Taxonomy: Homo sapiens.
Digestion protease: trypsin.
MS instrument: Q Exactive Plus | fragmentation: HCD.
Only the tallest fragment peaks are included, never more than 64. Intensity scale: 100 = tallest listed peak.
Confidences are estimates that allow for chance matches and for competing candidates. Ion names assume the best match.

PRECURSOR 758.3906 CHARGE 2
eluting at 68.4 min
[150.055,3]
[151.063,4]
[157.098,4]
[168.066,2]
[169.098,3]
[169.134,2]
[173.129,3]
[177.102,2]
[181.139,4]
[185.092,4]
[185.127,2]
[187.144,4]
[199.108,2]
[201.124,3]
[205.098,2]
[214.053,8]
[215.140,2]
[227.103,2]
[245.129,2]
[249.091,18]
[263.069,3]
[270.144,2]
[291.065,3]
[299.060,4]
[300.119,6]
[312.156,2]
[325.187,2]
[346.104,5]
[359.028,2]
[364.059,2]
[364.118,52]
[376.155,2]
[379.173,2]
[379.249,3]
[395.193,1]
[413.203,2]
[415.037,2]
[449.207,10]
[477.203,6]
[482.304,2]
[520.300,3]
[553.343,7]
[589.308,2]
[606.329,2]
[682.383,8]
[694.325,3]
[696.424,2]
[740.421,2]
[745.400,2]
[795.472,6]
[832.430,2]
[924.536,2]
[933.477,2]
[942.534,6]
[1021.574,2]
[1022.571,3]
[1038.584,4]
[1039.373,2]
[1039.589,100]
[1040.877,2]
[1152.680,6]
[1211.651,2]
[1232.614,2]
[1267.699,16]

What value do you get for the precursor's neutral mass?
First m/z − 1.00728, then × 2: 1514.767 Da.

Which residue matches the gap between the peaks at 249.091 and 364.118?
The residue mass of aspartate (D) is 115.027, which matches the gap of 115.027.

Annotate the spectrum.
181.139 -> y1; 482.304 -> y4; 553.343 -> y5; 682.383 -> y6; 795.472 -> y7; 942.534 -> y8; 1039.589 -> y9; 520.300 -> y9 2+; 1152.680 -> y10; 1267.699 -> y11; 249.091 -> b2; 364.118 -> b3; 477.203 -> b4; 1021.574 -> y9-H2O; 1022.571 -> y9-NH3; 185.092 -> b2-CH4SO; 300.119 -> b3-CH4SO; 346.104 -> b3-H2O; 413.203 -> b4-CH4SO; 449.207 -> a4; 187.144 -> int(TL-CO); 215.140 -> int(TL); 245.129 -> int(PF); 263.069 -> int(M(ox)D); 376.155 -> int(M(ox)DL)

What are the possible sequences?
TM(ox)DLPFLEASTLR(+6)
Certainty: probable

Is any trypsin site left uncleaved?
No missed cleavages.

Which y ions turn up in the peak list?
y1, y4, y5, y6, y7, y8, y9, y10 and y11.

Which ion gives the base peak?
Assignment for m/z 1039.589: y9, i.e. the last 9 residues (PFLEASTLR), charge 1+.